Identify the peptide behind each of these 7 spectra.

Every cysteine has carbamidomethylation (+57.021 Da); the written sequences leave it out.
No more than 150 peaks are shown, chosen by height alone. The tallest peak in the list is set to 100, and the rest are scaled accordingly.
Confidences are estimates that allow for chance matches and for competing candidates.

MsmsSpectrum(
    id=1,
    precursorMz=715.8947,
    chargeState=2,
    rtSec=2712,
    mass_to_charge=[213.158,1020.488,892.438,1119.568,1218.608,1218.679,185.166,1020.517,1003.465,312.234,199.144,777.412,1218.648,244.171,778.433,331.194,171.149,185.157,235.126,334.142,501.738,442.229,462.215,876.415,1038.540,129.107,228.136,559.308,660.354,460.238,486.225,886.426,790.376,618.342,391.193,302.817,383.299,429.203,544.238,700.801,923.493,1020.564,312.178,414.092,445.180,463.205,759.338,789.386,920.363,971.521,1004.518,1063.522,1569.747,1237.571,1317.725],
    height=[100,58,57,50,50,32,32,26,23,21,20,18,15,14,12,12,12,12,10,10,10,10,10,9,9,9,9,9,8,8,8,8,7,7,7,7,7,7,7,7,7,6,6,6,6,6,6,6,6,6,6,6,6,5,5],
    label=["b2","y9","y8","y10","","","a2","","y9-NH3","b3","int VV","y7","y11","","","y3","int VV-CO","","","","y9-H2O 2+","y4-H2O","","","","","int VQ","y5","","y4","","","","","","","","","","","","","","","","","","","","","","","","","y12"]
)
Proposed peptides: {"LVVVQDFAVESPK": 0.99}
Theoretical neutral mass: 1429.7817 Da
Explained intensity: 56%

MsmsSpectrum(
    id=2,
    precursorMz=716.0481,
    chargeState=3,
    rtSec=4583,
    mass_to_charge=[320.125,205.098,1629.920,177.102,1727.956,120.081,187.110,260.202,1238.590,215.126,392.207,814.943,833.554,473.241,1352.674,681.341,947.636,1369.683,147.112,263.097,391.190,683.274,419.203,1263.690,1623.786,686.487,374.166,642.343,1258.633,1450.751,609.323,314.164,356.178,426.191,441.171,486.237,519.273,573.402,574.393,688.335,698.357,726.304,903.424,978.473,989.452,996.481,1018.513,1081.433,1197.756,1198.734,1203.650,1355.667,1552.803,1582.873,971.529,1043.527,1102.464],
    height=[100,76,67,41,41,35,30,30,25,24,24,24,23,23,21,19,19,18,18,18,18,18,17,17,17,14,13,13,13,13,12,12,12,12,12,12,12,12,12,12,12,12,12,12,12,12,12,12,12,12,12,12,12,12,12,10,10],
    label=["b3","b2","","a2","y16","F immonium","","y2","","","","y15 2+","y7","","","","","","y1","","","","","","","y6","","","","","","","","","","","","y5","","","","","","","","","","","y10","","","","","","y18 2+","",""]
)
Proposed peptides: {"GFDVVSGGTENHLFLLSLIK": 0.90}
Theoretical neutral mass: 2145.1470 Da
Explained intensity: 38%

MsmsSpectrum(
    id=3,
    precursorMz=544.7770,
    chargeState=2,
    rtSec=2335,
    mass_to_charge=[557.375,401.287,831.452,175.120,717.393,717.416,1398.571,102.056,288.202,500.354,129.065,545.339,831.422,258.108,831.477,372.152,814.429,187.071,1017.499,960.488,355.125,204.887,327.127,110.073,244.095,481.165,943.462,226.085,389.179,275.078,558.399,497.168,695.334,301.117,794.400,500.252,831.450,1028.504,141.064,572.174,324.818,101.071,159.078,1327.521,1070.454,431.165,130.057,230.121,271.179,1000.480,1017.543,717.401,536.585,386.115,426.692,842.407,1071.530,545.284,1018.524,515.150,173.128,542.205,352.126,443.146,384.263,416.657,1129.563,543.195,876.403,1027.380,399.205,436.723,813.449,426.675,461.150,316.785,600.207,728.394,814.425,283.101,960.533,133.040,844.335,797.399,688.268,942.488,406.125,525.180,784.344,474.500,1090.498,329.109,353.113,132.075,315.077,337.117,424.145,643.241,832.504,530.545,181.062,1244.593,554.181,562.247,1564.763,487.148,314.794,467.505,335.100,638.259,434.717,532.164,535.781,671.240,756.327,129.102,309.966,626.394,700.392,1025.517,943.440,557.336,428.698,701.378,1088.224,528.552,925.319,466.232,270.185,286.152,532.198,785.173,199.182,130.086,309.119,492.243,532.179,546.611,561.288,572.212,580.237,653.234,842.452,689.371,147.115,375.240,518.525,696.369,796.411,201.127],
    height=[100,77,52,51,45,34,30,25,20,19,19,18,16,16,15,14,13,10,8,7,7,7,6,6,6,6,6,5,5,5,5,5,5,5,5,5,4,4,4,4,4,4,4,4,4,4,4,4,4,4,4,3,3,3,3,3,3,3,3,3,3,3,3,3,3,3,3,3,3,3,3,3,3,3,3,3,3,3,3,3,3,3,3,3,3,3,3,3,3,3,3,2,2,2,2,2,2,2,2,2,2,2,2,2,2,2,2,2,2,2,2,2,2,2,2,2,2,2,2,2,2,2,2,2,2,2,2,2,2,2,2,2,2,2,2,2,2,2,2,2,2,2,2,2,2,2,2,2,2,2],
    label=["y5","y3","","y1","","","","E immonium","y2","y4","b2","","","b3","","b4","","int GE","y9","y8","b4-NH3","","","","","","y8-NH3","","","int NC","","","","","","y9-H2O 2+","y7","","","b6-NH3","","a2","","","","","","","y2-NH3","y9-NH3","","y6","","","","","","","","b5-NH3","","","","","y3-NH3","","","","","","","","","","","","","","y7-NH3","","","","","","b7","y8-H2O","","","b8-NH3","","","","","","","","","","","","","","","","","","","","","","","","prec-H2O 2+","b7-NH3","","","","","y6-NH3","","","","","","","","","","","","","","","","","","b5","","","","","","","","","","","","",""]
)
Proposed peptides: {"AGENCGVLLR": 0.99}
Theoretical neutral mass: 1087.5444 Da
Explained intensity: 45%

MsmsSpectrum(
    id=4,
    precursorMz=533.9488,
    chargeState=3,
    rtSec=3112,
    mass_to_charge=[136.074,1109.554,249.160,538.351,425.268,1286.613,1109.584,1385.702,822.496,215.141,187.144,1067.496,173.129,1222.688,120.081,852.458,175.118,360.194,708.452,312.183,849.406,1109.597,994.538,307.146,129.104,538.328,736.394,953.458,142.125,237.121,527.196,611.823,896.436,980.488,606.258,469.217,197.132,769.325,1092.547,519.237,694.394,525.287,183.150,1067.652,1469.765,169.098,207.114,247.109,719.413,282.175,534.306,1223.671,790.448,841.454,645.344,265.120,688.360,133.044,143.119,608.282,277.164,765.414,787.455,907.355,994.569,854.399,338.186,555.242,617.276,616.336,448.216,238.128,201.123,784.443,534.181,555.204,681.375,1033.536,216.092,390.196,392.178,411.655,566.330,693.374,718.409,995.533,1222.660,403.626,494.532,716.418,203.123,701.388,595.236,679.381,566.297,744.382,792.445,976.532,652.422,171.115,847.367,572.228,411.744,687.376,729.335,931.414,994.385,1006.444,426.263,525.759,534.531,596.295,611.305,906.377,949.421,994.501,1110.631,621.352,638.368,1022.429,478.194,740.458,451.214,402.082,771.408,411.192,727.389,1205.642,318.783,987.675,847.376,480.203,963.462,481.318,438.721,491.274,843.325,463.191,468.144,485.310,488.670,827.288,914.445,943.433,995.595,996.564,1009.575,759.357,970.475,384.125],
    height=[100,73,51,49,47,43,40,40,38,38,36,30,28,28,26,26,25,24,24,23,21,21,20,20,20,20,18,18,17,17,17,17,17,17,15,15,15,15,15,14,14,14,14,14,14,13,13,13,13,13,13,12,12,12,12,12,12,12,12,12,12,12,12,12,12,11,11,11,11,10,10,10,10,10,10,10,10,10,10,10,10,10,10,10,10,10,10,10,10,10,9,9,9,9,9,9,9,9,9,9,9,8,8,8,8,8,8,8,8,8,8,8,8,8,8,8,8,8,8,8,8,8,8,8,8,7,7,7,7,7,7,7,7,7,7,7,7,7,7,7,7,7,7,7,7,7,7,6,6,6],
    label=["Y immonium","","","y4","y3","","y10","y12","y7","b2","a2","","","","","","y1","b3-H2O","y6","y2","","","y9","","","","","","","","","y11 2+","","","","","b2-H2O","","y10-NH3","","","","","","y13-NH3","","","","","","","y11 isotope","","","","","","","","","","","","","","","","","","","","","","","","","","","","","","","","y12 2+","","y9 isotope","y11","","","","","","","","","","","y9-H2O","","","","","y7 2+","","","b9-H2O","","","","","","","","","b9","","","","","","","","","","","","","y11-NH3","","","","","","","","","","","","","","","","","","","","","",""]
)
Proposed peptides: {"ITYIDGDNGILLHR": 0.99}
Theoretical neutral mass: 1598.8417 Da
Explained intensity: 30%
Probable co-eluting peptide: SIIPAIVHYSPDCK/3 at m/z 533.94, with b2 = 201.12, y2 = 307.15, y5 = 606.26, y6 = 769.33, y7 = 906.38, b9 = 994.57

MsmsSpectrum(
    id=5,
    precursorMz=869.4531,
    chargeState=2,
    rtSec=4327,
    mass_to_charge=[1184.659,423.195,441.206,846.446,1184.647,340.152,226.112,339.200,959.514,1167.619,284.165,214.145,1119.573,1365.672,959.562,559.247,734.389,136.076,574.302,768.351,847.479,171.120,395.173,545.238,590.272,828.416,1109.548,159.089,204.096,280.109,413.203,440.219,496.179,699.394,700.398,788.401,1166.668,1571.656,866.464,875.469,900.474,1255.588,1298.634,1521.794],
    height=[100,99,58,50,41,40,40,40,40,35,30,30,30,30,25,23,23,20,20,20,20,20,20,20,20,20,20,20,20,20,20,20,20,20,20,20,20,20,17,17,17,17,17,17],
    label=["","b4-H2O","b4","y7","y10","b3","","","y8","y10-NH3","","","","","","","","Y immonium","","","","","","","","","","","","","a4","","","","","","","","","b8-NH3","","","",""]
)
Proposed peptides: {"(pyro)-QIDTLPQIASQYLHK": 0.90}
Theoretical neutral mass: 1736.9097 Da
Explained intensity: 34%

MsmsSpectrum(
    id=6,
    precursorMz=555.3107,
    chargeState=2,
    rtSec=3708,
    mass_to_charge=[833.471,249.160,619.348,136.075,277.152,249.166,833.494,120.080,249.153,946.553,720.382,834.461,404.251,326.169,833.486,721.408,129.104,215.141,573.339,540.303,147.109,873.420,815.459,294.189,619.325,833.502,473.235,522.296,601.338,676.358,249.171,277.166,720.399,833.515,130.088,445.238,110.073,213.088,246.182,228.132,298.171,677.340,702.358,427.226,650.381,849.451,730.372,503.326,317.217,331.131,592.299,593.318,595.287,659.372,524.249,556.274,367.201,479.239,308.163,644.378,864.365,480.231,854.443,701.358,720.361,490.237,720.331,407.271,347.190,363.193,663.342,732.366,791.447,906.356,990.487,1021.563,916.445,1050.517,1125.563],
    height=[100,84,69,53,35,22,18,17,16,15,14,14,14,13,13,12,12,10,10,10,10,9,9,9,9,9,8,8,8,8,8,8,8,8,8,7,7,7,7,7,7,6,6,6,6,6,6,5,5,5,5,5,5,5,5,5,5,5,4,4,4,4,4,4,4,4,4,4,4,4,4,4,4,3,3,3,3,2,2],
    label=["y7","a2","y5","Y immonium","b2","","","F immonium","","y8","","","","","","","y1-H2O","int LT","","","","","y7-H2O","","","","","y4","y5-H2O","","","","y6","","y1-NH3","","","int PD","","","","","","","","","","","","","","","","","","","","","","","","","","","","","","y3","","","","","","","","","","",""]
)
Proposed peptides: {"YILTPDIFK": 0.99}
Theoretical neutral mass: 1108.6168 Da
Explained intensity: 50%

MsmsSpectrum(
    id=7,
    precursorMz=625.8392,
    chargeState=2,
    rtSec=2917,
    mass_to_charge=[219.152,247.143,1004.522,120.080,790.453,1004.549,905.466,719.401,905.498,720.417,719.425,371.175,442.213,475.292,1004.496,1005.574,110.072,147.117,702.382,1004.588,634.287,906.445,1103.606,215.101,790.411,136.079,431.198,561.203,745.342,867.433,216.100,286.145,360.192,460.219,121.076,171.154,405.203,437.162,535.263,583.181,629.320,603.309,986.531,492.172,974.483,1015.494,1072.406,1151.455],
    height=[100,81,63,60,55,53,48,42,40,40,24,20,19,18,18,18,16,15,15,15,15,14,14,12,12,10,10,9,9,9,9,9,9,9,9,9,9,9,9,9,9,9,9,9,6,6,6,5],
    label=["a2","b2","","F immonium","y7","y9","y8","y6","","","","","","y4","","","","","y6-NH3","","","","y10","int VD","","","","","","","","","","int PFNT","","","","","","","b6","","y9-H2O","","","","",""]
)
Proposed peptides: {"FVVDAPFNTLK": 0.99}
Theoretical neutral mass: 1249.6707 Da
Explained intensity: 51%

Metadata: Digested with trypsin. For these measurements the instrument was Orbitrap Fusion.